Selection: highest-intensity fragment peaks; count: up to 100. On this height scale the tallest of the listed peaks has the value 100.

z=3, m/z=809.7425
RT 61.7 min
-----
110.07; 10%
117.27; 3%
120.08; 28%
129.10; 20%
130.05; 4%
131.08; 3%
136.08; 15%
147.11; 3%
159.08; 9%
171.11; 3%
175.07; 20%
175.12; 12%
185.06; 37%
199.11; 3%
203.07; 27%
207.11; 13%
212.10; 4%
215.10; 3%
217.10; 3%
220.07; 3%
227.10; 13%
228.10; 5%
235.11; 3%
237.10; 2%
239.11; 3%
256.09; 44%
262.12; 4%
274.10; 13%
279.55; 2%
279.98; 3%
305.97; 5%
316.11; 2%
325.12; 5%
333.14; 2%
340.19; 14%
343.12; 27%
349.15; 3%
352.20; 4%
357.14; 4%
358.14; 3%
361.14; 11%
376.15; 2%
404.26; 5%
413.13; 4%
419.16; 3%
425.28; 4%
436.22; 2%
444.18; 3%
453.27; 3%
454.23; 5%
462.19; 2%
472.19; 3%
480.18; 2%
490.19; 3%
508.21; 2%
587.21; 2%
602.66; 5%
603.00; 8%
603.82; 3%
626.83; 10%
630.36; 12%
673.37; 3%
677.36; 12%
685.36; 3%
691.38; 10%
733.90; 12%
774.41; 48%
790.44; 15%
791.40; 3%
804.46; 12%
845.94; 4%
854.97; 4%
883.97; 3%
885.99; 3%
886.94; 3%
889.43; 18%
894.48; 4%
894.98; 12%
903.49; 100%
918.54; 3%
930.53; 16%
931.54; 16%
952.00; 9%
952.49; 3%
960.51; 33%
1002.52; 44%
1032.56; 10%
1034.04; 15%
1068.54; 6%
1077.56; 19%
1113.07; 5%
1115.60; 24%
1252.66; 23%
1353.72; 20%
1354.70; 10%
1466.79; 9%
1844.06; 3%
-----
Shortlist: {"DSASFNPELLTHILDGSPEKTR": "confident, 99%"}
Molecular formula: C105H167N29O37
Precursor mass error: -0.9 ppm
Bond coverage: 17 of 21
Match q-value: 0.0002
Protein match: Peroxisomal acyl-coenzyme A oxidase 1 (ACOX1, Q15067)
Protein positions: 10-31
Taxon: Homo sapiens
Assigned peaks:
903.49,y16 2+
774.41,y7
1002.52,y9
256.09,b3-H2O
185.06,b2-H2O
960.51,y17 2+
120.08,immonium F
203.07,b2
343.12,b4-H2O
1115.60,y10
1252.66,y11
175.07,a2
1353.72,y12
1077.56,y19 2+
889.43,y8
790.44,y14 2+
1034.04,y18 2+
340.19,PEL internal
274.10,b3
227.10,PE internal
207.11,SF-CO internal
677.36,y12 2+
733.90,y13 2+
175.12,y1
630.36,y5
894.98,y16-NH3 2+
361.14,b4
626.83,y11 2+
691.38,PELLTH internal
110.07,immonium H
159.08,SA internal
952.00,y17-NH3 2+
1466.79,y13
404.26,y3
454.23,NPEL internal
262.12,FN internal
854.97,y15 2+
894.48,y16-H2O 2+
352.20,LTH internal
212.10,NP internal
357.14,DGSP internal
239.11,TH internal
131.08,SA-CO internal
235.11,SF internal
217.10,SF-H2O internal
490.19,b5-H2O
349.15,SFN internal
199.11,PE-CO internal
453.27,PELL internal
508.21,b5
436.22,y8-H2O 2+
333.14,a4

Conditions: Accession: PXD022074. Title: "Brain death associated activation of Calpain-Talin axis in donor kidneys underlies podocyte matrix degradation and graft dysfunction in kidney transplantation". This sample is of Homo sapiens origin. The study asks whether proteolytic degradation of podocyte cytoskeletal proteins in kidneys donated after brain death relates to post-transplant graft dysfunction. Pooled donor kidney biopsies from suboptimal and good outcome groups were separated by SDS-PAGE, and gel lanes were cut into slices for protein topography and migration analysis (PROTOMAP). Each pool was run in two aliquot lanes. Sample details: run type: fraction series; material: kidney cortex biopsy, pooled; fraction: gel slice 14. The proteins had been digested by trypsin. Source instrument: Q Exactive HF.